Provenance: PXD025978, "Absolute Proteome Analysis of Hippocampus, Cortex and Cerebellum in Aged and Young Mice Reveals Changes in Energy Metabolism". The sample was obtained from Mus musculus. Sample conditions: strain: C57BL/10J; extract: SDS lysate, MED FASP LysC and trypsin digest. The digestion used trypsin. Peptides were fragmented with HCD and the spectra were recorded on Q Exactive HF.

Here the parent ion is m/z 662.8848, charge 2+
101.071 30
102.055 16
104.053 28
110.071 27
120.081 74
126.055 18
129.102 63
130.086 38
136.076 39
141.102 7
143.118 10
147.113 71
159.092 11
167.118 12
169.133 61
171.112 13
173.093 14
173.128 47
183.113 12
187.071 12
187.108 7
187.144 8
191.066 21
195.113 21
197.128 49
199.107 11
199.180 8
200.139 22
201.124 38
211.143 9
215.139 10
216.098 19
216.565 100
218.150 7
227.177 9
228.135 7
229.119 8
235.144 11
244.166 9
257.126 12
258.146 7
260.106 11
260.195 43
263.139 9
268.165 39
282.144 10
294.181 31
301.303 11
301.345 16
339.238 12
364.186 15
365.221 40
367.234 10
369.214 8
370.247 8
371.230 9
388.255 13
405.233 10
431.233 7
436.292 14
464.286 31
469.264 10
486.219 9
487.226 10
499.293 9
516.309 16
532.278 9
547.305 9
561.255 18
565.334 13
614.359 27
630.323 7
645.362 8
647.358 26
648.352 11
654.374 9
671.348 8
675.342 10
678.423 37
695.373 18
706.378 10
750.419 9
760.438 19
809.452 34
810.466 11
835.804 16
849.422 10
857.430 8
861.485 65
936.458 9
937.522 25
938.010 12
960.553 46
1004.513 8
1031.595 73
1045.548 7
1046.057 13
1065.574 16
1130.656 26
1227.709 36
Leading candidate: PPVAVTLMQQLK, probability 0.99
Modifications: none | Elemental formula: C60H105N15O16S | Error: -2.6 ppm | Cleavages seen: 11 of 11 | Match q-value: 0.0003 | Source protein: D-2-hydroxyglutarate dehydrogenase, mitochondrial (D2hgdh, Q8CIM3) | Protein positions: 505-516 | Taxon: Mus musculus | Observed mass: 1323.755 Da
Peak assignments:
147.113  y1
260.195  y2
388.255  y3
516.309  y4
647.358  y5
760.438  y6
861.485  y7
960.553  y8
1031.595  y9
1130.656  y10
1227.709  y11
614.359  y11 2+
195.113  b2
294.181  b3
365.221  b4
464.286  b5
565.334  b6
678.423  b7
809.452  b8
937.522  b9
1065.574  b10
129.102  y1-H2O
130.086  y1-NH3
370.247  y3-H2O
371.230  y3-NH3
499.293  y4-NH3
630.323  y5-NH3
167.118  a2
436.292  a5
654.374  precursor-NH3 2+
268.165  int. PVA
367.234  int. PVAV
101.071  immonium Q
104.053  immonium M